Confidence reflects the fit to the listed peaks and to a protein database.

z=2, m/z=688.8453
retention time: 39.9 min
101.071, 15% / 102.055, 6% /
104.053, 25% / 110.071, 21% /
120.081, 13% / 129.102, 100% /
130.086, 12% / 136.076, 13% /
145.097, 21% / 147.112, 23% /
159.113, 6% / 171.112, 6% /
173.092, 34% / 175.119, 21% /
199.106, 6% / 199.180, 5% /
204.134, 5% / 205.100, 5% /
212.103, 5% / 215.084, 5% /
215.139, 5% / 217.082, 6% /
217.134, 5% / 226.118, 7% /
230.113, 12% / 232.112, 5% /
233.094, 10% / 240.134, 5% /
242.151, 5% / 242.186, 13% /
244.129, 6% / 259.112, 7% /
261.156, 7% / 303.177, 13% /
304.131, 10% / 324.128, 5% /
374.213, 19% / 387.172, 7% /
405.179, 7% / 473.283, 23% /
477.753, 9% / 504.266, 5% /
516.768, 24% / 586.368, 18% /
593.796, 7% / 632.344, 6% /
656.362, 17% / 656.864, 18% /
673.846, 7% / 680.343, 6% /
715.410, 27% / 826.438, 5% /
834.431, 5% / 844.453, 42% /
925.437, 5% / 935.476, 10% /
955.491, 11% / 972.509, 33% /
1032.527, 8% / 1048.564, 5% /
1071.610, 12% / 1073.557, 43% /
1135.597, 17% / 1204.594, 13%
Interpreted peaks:
y1	175.119
y3	303.177
y4	374.213
y5	473.283
y6	586.368
y7	715.410
y8	844.453
y9	972.509
y10	1073.557
y11	1204.594
b2	173.092
b3	304.131
b4	405.179
y8-H2O	826.438
y9-NH3	955.491
y9-H2O²⁺	477.753
y11-H2O²⁺	593.796
b4-H2O	387.172
a2	145.097
int VA	171.112
int MT-CO	205.100
int TQ-H2O	212.103
int MT-H2O	215.084
int TQ	230.113
int MT	233.094
imm Q	101.071
imm E	102.055
imm M	104.053
ID: TAMTQEEIVAGAR
Posterior probability: 99%
PTMs: none
Chemical formula: C56H97N17O21S
Calculated mass: 1375.6766 Da
Matched intensity: 51%
Bond coverage: 10 of 12
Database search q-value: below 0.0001
Observed mass: 1375.676 Da
Order not shown by the fragments: T1-A2, G11-A12

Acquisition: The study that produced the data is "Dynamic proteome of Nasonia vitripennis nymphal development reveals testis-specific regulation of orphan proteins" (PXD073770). Material from Nasonia vitripennis was analysed. Digestion was done with trypsin. Mass spectrometer: Q Exactive HF.